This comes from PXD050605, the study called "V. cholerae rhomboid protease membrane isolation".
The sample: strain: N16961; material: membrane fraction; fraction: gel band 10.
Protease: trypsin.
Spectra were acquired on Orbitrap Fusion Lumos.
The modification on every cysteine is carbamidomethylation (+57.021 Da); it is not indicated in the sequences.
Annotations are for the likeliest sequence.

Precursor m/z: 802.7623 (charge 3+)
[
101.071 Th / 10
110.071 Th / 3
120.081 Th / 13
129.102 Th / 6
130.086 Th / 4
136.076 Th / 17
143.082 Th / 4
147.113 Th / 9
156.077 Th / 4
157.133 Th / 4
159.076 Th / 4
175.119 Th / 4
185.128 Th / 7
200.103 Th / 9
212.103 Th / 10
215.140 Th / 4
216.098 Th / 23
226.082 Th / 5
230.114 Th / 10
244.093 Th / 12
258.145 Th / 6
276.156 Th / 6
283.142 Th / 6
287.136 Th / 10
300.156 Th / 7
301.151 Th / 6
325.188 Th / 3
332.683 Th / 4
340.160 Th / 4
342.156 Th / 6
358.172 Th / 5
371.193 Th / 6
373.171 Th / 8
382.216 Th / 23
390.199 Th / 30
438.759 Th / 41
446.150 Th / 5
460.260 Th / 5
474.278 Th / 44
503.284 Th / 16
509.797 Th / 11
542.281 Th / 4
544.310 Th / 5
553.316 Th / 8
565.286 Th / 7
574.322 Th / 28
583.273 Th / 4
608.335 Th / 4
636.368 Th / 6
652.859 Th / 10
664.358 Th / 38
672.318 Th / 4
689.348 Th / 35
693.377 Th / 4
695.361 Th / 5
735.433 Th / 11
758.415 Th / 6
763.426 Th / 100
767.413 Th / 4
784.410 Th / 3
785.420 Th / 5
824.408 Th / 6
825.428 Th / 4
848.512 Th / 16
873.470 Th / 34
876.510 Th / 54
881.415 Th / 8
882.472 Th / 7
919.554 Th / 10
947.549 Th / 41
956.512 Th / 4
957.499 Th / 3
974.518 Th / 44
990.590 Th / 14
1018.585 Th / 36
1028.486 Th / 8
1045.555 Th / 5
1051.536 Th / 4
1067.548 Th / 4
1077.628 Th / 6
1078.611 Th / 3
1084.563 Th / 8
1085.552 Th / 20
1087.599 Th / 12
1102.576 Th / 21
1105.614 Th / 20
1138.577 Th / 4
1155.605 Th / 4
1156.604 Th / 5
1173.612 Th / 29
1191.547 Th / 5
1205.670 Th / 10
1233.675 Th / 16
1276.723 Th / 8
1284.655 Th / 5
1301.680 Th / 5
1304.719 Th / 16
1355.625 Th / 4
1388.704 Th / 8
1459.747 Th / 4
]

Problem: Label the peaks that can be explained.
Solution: 147.113 y1 | 276.156 y2 | 390.199 y3 | 503.284 y4 | 574.322 y5 | 689.348 y6 | 873.470 y8 | 974.518 y9 | 1102.576 y10 | 1173.612 y11 | 1301.680 y12 | 1388.704 y13 | 1459.747 y14 | 565.286 b5 | 664.358 b6 | 332.683 b6++ | 763.426 b7 | 382.216 b7++ | 876.510 b8 | 438.759 b8++ | 947.549 b9 | 474.278 b9++ | 1018.585 b10 | 509.797 b10++ | 1105.614 b11 | 553.316 b11++ | 1233.675 b12 | 1304.719 b13 | 652.859 b13++ | 767.413 b15++ | 129.102 y1-H2O | 130.086 y1-NH3 | 258.145 y2-H2O | 373.171 y3-NH3 | 672.318 y6-NH3 | 956.512 y9-H2O | 957.499 y9-NH3 | 1084.563 y10-H2O | 1085.552 y10-NH3 | 1155.605 y11-H2O | 1284.655 y12-NH3 | 1087.599 b11-H2O | 544.310 b11-H2O++ | 608.335 b12-H2O++ | 758.415 b15-H2O++ | 735.433 a7 | 848.512 a8 | 919.554 a9 | 990.590 a10 | 1077.628 a11 | 1276.723 a13 | 143.082 int(AA) | 157.133 int(IA-CO) | 159.076 int(AS) | 185.128 int(IA) | 200.103 int(QA) | 212.103 int(QT-H2O) | 216.098 int(SQ) | 226.082 int(NE-H2O) | 230.114 int(QT) | 244.093 int(NE) | 283.142 int(AQT-H2O) | 287.136 int(ASQ) | 300.156 int(AID) | 301.151 int(AQT) | 358.172 int(AASQ) | 371.193 int(AIDA) | 101.071 immonium Q | 120.081 immonium F | 1156.604 y11-H2O 13C

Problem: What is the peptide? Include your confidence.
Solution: RGFGFVVIAASQAQTAIDALNEK, firm, 99%